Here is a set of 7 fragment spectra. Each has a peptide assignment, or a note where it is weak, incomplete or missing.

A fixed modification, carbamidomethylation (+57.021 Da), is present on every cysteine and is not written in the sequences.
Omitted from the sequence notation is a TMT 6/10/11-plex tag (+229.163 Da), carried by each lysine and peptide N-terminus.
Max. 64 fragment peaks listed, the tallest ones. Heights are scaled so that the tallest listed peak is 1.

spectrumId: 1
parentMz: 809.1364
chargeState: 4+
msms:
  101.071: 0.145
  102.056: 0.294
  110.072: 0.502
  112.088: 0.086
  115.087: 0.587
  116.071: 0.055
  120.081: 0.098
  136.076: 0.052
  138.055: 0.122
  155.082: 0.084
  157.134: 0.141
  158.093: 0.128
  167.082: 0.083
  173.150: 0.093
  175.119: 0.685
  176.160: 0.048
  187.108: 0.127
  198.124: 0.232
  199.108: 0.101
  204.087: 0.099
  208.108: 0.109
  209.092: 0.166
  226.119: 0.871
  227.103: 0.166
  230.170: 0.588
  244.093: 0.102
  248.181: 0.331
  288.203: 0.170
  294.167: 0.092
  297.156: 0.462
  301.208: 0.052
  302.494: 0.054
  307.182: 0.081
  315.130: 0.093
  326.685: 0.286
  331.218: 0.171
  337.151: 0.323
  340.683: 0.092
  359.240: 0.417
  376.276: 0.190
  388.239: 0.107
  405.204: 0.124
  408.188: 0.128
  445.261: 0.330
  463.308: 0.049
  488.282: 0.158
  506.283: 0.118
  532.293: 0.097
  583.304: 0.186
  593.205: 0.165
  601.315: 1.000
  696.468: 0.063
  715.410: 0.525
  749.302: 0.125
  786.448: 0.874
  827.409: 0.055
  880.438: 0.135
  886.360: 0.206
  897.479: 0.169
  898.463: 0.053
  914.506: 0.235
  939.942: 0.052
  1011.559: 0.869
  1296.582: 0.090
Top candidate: TGGSS[Phospho]PEALHRPYGCDVEPQALNEAIR, very likely, 95%
Formula: C131[13C]4H215N39[15N]O48PS
Calculated mass: 3232.5175 Da
Protein's organism: Homo sapiens
Explained peaks: 601.315 b5-H3PO4 | 786.448 y7 | 226.119 int(PQ) | 1011.559 y9 | 175.119 y1 | 230.170 cleaved tag | 715.410 y6 | 110.072 imm(H) | 297.156 int(PQA) | 359.240 y3 | 445.261 b3 | 102.056 imm(E) | 914.506 y8 | 198.124 int(PQ-CO) | 331.218 b1 | 288.203 y2 | 897.479 y8-NH3 | 209.092 int(PE-H2O) | 227.103 int(PE) | 593.205 int(PYGCD) | 488.282 y4 | 101.071 imm(Q) | 158.093 y1-NH3 | 506.283 y9++ | 388.239 b2 | 244.093 int(NE) | 199.108 int(PE-CO) | 532.293 b4 | 315.130 int(NEA) | 294.167 int(HR) | 112.088 imm(R-NH3) | 827.409 b7-H3PO4 | 136.076 imm(Y)

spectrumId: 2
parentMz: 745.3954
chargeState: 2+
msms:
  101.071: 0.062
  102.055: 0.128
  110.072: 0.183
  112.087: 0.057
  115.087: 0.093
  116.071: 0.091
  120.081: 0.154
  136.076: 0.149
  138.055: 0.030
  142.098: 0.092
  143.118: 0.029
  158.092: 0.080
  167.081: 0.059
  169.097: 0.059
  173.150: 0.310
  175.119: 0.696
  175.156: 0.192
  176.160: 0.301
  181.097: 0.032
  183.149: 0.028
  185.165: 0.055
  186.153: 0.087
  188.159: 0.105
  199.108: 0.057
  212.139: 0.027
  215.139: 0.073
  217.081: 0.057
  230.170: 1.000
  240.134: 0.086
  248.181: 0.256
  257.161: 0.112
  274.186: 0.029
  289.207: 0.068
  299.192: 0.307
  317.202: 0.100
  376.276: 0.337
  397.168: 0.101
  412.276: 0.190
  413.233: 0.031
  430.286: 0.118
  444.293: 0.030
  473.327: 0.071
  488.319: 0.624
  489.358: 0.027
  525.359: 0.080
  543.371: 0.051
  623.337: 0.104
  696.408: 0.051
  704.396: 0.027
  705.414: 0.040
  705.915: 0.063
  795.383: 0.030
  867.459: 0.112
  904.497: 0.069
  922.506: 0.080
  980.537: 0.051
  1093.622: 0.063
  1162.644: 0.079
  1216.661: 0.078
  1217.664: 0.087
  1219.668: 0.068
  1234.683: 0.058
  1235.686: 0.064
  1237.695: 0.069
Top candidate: S[Phospho]LIYTDTLVR, near certain, 99%
Formula: C61[13C]4H110N14[15N]O22P
Calculated mass: 1488.7792 Da
Explained peaks: 230.170 cleaved tag | 175.119 y1 | 488.319 y4 | 412.276 b2-H3PO4 | 136.076 imm(Y) | 257.161 y2-NH3 | 867.459 y7 | 623.337 b3 | 397.168 b1 | 158.092 y1-NH3 | 525.359 b3-H3PO4 | 904.497 b6-H3PO4 | 1093.622 y9 | 112.087 imm(R-NH3) | 696.408 p-H3PO4++ | 980.537 y8 | 274.186 y2 | 704.396 y6

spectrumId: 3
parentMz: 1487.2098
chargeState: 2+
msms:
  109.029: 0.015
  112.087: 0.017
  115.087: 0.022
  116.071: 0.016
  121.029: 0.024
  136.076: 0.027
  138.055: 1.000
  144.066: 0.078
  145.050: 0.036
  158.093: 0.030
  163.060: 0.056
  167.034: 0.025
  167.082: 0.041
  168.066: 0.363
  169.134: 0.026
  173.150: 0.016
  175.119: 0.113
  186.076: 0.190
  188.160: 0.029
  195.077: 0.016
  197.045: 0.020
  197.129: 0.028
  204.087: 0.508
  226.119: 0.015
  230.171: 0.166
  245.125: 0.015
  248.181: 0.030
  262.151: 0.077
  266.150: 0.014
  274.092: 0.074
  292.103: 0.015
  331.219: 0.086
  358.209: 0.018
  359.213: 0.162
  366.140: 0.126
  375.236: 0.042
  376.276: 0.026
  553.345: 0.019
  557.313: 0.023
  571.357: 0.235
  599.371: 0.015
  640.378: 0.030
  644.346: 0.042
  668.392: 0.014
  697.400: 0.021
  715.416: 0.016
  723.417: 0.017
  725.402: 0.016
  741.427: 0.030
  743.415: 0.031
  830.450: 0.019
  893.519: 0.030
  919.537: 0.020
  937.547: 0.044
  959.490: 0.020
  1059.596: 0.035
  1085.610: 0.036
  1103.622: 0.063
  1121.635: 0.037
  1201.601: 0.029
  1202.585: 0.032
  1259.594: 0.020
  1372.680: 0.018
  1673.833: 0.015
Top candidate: no confident match

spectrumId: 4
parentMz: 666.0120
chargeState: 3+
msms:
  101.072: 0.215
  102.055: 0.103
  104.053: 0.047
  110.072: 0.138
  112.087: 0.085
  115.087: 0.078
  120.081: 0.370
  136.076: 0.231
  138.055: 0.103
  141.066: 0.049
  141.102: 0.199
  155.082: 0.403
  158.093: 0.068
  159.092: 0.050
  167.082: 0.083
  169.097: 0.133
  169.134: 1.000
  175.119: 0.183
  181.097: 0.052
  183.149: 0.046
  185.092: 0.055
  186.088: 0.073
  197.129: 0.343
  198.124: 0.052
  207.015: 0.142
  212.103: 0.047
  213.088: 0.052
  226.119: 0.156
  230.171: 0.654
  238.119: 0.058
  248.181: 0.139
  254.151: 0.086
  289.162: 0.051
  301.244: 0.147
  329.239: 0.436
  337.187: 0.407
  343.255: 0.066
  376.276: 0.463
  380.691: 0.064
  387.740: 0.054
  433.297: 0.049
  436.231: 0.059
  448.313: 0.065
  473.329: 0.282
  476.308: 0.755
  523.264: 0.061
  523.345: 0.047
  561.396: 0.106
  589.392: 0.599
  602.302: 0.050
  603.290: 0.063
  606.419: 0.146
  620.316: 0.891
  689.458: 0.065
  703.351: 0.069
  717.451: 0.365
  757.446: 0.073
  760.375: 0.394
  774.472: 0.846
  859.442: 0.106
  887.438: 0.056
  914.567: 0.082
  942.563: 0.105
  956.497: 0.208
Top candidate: VFLQGPAPVGT[Phospho]PSFNR, near certain, 99%
Formula: C86[13C]4H140N22[15N]O26P
Calculated mass: 1995.0182 Da
Protein's organism: Homo sapiens
Explained peaks: 169.134 int(PV-CO) | 620.316 y5 | 774.472 b5 | 476.308 b2 | 230.171 cleaved tag | 589.392 b3 | 329.239 b1 | 155.082 int(GP) | 760.375 y7-H3PO4 | 120.081 imm(F) | 717.451 b4 | 197.129 int(PV) | 101.072 imm(Q) | 956.497 y9-H3PO4 | 141.102 int(PA-CO) | 175.119 y1 | 226.119 int(GPA) | 301.244 a1 | 169.097 int(PA) | 561.396 a3 | 859.442 y8-H3PO4 | 942.563 b7 | 254.151 int(PVG) | 112.087 imm(R-NH3) | 167.082 int(PS-H2O) | 914.567 a7 | 757.446 b5-NH3 | 186.088 int(QG) | 703.351 y6-H3PO4 | 158.093 y1-NH3 | 689.458 a4 | 448.313 a2 | 380.691 y7-H3PO4++ | 603.290 y5-NH3 | 523.264 y4 | 436.231 y3 | 185.092 int(PS) | 289.162 y2 | 602.302 y5-H2O

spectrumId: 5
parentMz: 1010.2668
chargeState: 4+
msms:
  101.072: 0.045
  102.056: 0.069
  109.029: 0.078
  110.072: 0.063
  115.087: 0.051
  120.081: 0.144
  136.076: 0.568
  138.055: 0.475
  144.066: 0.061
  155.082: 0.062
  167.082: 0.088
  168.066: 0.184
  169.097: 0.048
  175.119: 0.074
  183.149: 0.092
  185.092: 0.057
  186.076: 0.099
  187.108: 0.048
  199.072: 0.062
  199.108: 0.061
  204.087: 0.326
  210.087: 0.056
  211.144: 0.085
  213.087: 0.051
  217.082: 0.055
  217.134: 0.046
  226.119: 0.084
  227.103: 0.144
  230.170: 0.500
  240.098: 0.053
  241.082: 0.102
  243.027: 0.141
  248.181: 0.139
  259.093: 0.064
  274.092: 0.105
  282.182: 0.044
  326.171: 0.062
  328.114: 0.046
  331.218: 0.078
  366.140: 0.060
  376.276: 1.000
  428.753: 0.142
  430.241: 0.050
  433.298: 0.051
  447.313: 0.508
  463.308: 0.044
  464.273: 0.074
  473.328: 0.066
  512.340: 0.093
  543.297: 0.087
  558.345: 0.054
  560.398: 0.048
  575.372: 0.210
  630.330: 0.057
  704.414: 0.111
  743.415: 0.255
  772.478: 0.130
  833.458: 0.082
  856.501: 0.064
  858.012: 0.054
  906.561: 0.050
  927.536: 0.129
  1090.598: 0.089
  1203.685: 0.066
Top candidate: unknown

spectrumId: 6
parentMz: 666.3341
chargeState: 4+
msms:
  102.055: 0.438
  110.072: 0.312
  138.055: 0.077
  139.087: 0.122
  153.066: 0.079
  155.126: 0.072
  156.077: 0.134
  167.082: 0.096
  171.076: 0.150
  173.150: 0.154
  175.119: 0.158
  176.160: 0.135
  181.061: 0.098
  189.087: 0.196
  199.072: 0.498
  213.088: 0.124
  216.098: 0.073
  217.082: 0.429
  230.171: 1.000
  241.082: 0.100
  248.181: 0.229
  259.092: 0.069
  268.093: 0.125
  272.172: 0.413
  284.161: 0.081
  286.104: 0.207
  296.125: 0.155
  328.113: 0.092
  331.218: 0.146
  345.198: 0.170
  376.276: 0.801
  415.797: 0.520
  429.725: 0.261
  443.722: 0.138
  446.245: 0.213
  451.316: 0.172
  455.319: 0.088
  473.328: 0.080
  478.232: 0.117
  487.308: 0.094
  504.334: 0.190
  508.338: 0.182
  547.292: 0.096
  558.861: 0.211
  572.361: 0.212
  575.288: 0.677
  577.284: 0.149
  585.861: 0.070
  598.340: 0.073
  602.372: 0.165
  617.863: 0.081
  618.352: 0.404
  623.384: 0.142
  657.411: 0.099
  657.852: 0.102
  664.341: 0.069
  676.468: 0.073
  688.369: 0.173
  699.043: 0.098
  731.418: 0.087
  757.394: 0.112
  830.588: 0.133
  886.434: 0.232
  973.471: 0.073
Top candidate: unknown

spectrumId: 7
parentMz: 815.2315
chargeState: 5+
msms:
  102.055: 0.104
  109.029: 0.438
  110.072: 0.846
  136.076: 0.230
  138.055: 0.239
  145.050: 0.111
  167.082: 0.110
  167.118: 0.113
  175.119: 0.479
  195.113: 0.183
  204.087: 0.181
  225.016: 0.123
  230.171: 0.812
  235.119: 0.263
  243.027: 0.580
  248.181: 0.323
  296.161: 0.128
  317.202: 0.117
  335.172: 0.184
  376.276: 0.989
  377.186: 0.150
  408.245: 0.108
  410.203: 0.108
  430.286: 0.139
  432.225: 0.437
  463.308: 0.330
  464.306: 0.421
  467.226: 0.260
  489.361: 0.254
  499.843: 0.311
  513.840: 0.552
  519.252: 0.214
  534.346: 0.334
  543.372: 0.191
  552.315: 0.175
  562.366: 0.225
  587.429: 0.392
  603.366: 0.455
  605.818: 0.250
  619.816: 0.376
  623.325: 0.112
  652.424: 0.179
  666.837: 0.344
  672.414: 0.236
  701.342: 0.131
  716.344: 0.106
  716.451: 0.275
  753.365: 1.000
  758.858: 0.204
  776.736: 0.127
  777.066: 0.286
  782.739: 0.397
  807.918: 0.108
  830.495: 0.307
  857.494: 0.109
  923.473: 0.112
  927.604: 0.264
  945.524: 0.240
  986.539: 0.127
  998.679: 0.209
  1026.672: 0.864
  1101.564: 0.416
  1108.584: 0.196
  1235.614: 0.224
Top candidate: no confident match

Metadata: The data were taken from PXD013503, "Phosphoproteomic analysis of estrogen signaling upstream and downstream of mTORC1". Sample from Homo sapiens. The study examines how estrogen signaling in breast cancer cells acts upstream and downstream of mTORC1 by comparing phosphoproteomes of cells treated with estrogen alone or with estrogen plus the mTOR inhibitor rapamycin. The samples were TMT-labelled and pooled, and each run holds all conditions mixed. Acquired on Q Exactive.